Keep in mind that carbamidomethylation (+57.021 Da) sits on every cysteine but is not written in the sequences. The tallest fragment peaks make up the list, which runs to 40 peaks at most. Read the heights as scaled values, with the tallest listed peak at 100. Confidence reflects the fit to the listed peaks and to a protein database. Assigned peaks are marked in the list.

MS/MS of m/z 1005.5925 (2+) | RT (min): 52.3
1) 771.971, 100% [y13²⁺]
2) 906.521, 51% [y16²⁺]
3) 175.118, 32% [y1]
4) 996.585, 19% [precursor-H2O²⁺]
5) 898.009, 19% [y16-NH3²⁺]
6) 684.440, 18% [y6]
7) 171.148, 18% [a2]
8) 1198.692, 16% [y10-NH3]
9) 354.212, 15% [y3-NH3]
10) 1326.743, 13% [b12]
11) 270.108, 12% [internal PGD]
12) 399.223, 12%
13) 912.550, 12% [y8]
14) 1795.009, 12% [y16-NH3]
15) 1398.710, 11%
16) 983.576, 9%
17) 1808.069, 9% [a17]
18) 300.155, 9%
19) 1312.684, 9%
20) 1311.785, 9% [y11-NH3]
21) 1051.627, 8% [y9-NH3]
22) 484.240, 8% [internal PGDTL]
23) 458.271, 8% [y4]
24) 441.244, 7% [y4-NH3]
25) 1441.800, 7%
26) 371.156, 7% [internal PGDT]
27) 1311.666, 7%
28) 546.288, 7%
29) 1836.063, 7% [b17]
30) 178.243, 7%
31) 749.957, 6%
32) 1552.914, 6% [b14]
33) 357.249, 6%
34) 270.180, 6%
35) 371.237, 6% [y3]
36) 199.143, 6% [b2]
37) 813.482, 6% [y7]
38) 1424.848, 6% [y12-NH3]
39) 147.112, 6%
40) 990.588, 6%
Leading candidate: VVPGDTLLFRVELLSPVR - 90%
Monoisotopic mass: 2009.1673 Da; Precursor mass error: +1.5 ppm; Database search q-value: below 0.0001; Precursor neutral mass: 2009.170 Da; Stretches of unproven order: P3-D5, T6-R10, P16-V17

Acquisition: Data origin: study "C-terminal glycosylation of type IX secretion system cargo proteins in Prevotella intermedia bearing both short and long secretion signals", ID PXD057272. Species of origin: Prevotella intermedia ATCC 25611 = DSM 20706. Conditions of this sample: strain: ATCC 25611; medium: brain-heart infusion and tryptic soy broth with hemin, vitamin K and cysteine; time: 24 h growth. Proteins were subjected to digestion with trypsin. Measured on Orbitrap Fusion Lumos.